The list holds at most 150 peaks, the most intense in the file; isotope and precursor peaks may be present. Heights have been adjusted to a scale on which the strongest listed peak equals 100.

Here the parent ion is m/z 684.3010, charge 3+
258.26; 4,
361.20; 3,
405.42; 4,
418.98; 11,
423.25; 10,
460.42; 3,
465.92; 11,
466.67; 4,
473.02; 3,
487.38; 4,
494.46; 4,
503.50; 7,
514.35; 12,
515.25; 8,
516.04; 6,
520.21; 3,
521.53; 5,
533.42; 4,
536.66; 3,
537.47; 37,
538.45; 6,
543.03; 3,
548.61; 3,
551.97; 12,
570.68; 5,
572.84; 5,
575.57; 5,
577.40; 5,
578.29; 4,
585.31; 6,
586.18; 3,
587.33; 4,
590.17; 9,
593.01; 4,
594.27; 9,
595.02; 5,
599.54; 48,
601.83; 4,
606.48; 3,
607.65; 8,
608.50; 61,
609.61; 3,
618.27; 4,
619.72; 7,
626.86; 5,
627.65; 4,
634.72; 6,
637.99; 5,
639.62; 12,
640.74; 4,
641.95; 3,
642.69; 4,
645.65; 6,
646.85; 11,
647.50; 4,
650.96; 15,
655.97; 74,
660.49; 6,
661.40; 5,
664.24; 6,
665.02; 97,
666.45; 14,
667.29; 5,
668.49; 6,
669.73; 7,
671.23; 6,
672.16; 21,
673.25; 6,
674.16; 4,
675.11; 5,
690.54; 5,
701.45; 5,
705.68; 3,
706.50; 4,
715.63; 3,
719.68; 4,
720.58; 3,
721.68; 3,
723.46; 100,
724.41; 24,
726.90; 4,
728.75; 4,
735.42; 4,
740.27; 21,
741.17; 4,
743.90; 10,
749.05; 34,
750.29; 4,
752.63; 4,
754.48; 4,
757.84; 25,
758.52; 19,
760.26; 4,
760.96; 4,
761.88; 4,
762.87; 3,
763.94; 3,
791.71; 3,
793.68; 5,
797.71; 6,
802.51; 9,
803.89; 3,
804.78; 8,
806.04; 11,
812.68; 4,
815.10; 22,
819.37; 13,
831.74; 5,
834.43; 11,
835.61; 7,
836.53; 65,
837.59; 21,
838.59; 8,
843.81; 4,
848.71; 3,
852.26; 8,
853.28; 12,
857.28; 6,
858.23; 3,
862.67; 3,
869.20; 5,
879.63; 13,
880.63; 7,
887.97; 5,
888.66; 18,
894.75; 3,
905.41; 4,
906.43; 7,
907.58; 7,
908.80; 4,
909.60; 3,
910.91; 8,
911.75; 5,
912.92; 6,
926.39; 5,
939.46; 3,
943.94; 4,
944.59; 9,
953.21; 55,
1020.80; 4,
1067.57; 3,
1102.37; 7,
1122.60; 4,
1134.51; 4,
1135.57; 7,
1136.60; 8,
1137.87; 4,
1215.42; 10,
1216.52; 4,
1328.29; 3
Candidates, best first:
1. SHGMTGGDEDDILWNFEK | very strong, 99%
Mods: none; Elemental formula: C88H127N23O32S; Calculated mass: 2049.8738 Da; Explained intensity: 46%; Measured neutral mass: 2049.881 Da
Assignments:
  423.25 y3
  537.47 y4
  723.46 y5
  836.53 y6
  418.98 y6++
  514.35 b5
  551.97 b11++
  1215.42 b12
  608.50 b12++
  665.02 b13++
  757.84 b14++
  815.10 b15++
  888.66 b16++
  953.21 b17++
  599.54 b12-H2O++
  749.05 b14-H2O++
  806.04 b15-H2O++
  879.63 b16-H2O++
  538.45 y4 isotope
  724.41 y5 isotope
  837.59 y6 isotope
  1216.52 b12 isotope

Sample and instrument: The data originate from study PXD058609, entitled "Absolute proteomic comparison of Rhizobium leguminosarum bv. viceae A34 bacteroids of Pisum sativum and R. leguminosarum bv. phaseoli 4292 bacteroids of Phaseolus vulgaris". Experimental condition: material: root nodule bacteroids. The sample was digested using trypsin. Fragment spectra were generated by CID and measured on LTQ Orbitrap. Fragment tolerance: 0.5 m/z.